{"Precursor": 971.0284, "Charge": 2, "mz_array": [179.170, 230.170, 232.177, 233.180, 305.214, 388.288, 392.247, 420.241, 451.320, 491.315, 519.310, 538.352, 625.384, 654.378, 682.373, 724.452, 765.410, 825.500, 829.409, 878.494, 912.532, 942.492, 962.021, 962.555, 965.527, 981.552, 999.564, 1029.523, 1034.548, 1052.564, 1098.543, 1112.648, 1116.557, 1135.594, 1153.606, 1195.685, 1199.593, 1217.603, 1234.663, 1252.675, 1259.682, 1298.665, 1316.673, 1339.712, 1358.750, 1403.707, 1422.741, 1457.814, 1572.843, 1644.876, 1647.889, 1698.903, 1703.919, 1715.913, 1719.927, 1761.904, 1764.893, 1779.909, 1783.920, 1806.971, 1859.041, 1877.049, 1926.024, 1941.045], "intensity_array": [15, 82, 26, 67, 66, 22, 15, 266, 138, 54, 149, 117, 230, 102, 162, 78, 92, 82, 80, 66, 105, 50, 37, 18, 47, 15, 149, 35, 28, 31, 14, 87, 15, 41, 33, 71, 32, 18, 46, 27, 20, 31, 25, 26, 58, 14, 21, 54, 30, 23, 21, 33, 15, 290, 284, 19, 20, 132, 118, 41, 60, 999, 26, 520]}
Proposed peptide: [TMTpro]-DVYM[Oxidation]LSSTVSSK[TMTpro] - 0.99
Formula: C72[13C]14H143N15[15N]4O28S | Bonds covered: 11 of 11 | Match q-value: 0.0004 | Species: Python bivittatus | Order not shown by the fragments: none
Identified fragments:
whole tag: 305.214
a(1): 392.247
b(1): 420.241
y(1): 451.320
a(2): 491.315
b(2): 519.310
y(2): 538.352
y(3): 625.384
a(3): 654.378
b(3): 682.373
y(4): 724.452
b(4)-CH4SO: 765.410
y(5): 825.500
b(4): 829.409
b(5)-CH4SO: 878.494
y(6): 912.532
b(5): 942.492
p-H2O++: 962.021
b(6)-CH4SO: 965.527
y(7)-H2O: 981.552
y(7): 999.564
b(6): 1029.523
b(7)-CH4SO: 1052.564
b(7)-H2O: 1098.543
y(8): 1112.648
b(7): 1116.557
b(8)-CH4SO: 1153.606
y(9)-CH4SO: 1195.685
b(8)-H2O: 1199.593
b(8): 1217.603
b(9)-CH4SO: 1252.675
y(9): 1259.682
b(9)-H2O: 1298.665
b(9): 1316.673
b(10)-CH4SO: 1339.712
y(10)-CH4SO: 1358.750
b(10): 1403.707
y(10): 1422.741
y(11)-CH4SO: 1457.814
p: 1941.045

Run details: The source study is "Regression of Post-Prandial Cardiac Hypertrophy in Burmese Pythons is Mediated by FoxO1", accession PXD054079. The sample under study is from Python bivittatus. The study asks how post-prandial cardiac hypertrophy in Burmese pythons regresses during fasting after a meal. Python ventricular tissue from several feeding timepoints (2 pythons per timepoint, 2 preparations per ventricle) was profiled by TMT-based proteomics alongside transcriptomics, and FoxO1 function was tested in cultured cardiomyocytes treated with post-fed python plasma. Digestion was done with trypsin. Instrument = Q Exactive HF-X. Note that fragments of known charge are reported as if singly charged.